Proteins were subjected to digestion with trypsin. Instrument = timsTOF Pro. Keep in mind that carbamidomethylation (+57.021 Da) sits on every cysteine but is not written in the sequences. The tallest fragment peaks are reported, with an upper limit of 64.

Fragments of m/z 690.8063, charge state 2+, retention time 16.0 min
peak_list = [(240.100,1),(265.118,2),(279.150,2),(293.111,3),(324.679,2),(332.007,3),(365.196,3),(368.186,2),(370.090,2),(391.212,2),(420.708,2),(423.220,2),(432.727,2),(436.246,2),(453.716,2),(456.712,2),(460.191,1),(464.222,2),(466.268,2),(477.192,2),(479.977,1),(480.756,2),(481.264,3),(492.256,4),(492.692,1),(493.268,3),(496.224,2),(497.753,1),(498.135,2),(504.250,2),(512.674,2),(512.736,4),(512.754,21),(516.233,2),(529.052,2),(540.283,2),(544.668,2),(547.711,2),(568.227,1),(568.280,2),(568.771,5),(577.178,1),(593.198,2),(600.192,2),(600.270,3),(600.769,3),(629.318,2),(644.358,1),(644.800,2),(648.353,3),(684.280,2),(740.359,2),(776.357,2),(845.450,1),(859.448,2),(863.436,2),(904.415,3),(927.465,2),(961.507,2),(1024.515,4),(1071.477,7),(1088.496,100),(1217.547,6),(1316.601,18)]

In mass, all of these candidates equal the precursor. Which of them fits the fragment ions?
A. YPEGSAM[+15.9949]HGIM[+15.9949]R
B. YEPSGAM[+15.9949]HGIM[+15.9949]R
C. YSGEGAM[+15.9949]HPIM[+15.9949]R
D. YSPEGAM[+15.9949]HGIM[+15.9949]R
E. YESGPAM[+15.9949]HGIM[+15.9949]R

YEPSGAM[+15.9949]HGIM[+15.9949]R, listed as B. b and y ion matches: 5 for A, 9 for B, 1 for C, 6 for D and 6 for E.

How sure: confident, 99%
Peak assignments: 265.118: a2, 293.111: b2, 477.192: b4, 492.256: y4, 496.224: y9^2, 600.270: y11-H2O^2, 600.769: y11-NH3^2, 629.318: y5, 776.357: y6, 904.415: y8, 1071.477: y10-NH3, 1088.496: y10, 1217.547: y11